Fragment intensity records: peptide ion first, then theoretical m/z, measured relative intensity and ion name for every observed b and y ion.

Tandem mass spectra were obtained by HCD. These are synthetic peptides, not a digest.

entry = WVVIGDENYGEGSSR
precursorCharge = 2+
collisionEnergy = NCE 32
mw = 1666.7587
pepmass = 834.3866
175.1190 [0.04] = y1
262.1510 [0.03] = y2
286.1550 [1.00] = b2
349.1830 [0.02] = y3
385.2234 [0.34] = b3
406.2045 [0.16] = y4
498.3075 [0.02] = b4
535.2471 [0.03] = y5
555.3289 [0.01] = b5
557.2258 [0.01] = y10^2+
592.2686 [0.16] = y6
642.2786 [0.02] = y12^2+
670.3559 [0.01] = b6
691.8127 [0.01] = y13^2+
755.3318 [0.08] = y7
869.3748 [0.11] = y8
998.4174 [0.19] = y9
1113.4443 [0.11] = y10
1170.4658 [0.65] = y11
1283.5498 [0.40] = y12
1382.6183 [0.31] = y13
1481.6866 [0.03] = y14
$$$$

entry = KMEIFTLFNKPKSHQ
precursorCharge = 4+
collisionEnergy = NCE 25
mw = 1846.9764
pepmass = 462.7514
147.0764 [0.07] = y1
260.1427 [0.01] = b2
284.1353 [0.01] = y2
298.6612 [0.01] = y5^2+
325.1725 [0.02] = b5^2+
329.1786 [0.05] = y8^3+
362.7086 [0.01] = y6^2+
366.8733 [0.12] = y9^3+
371.1674 [0.02] = y3
375.6964 [0.08] = b6^2+
389.1853 [0.05] = b3
400.5559 [0.18] = y10^3+
419.7301 [0.11] = y7^2+
432.2384 [0.01] = b7^2+
449.5787 [0.09] = y11^3+
450.5811 [0.01] = b11^3+
493.2643 [1.00] = y8^2+
499.2623 [0.01] = y4
502.2694 [0.48] = b4
530.2876 [0.01] = y13^3+
549.8063 [0.73] = y9^2+
567.9764 [0.07] = b14^3+
573.9678 [0.04] = y14^3+
596.3151 [0.08] = y5
600.3302 [0.74] = y10^2+
649.3378 [0.22] = b5
673.8644 [0.06] = y11^2+
724.4100 [0.01] = y6
730.4064 [0.01] = y12^2+
750.3855 [0.13] = b6
838.4530 [0.01] = y7
863.4695 [0.02] = b7
985.5214 [0.01] = y8
$$$$

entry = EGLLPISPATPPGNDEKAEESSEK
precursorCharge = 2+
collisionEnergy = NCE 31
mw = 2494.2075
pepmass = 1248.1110
187.0713 [0.23] = b2
300.1554 [1.00] = b3
363.1874 [0.07] = y3
413.2395 [0.21] = b4
450.2195 [0.15] = y4
510.2922 [0.27] = b5
579.2620 [0.08] = y5
623.3763 [0.13] = b6
708.3046 [0.09] = y6
710.4083 [0.24] = b7
758.8417 [0.25] = y14^2+
779.3417 [0.11] = y7
809.3655 [0.07] = y15^2+
878.4982 [0.04] = b9
893.4105 [0.18] = y17^2+
907.4367 [0.10] = y8
936.9265 [0.09] = y18^2+
979.5459 [0.18] = b10
1036.4794 [0.21] = y9
1041.9949 [0.23] = y20^2+
1098.5370 [0.03] = y21^2+
1151.5062 [0.04] = y10
1322.5707 [0.11] = y12
1419.6234 [0.13] = y13
1516.6761 [1.00] = y14
1617.7239 [0.08] = y15
1785.8137 [0.22] = y17
1872.8457 [0.05] = y18
$$$$